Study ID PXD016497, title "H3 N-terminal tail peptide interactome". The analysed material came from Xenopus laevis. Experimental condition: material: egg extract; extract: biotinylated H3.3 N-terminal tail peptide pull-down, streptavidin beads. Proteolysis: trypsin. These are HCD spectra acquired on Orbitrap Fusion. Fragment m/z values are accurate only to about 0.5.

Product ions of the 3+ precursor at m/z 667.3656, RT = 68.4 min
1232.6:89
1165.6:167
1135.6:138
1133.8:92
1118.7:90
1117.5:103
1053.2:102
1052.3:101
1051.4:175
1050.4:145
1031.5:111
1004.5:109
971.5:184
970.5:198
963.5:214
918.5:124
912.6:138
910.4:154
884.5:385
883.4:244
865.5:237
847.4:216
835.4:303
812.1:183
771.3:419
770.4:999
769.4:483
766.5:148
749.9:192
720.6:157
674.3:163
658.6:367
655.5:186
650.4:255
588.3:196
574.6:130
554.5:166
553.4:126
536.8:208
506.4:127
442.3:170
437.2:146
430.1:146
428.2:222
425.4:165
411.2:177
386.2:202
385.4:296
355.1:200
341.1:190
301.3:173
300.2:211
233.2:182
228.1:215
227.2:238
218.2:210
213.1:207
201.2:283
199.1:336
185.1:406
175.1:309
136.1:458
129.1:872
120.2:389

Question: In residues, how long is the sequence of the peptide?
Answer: 18 residues long.

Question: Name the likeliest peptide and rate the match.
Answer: VNREVGDIFSNPEIVLAK, probability 99%

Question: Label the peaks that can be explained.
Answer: 218.2: y2 +AK, 430.1: y4 +VL, 769.4: y7 +PEI, 970.5: y9 +SN, 770.4: b7, 835.4: b15^2, 129.1: y1-H2O, 201.2: y2-NH3, 720.6: b13-H2O^2, 918.5: b17-H2O^2, 442.3: b8^2 or y8^2, 655.5: b6 or y6-NH3, 865.5: b8-H2O or y8-H2O, 883.4: y8 or b8, 1117.5: b10 or y10, 120.2: F immonium, 771.3: b7 isotope

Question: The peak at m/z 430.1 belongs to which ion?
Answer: The signal at m/z 430.1 corresponds to y4, namely the last 4 residues (VLAK), charge 1+.